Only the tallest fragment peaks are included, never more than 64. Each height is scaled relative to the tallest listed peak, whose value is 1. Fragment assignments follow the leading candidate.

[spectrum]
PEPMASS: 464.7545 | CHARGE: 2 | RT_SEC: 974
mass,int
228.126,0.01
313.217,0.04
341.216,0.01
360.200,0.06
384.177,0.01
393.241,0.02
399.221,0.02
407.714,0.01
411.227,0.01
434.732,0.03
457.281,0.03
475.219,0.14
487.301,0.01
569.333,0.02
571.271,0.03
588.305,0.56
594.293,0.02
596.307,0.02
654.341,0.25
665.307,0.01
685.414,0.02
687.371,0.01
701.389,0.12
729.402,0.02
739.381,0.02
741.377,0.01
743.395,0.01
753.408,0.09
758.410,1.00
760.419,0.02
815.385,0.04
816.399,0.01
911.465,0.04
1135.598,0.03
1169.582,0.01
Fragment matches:
b4 341.216
y3 360.200
int GIID 399.221
y4 475.219
y5 588.305
y6 701.389
y7-NH3 741.377
y7 758.410
Ranked matches:
  AVGIIDANR | 90%
PTMs: none
Molecular formula: C39H69N13O13
Monoisotopic mass: 927.5138 Da
Cleavages seen: 5 of 8
Neutral mass: 927.494 Da
Order taken from the database: A1-V2, A7-R9

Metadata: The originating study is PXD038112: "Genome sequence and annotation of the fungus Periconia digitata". Taxonomy: Periconia digitata. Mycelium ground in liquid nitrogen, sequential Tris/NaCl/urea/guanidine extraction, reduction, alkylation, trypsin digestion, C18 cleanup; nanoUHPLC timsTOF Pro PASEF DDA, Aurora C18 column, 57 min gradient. Recorded for this sample: strain: Y3 (CNCM I-4278); material: mycelium. Cleaved with trypsin. Instrument = timsTOF Pro.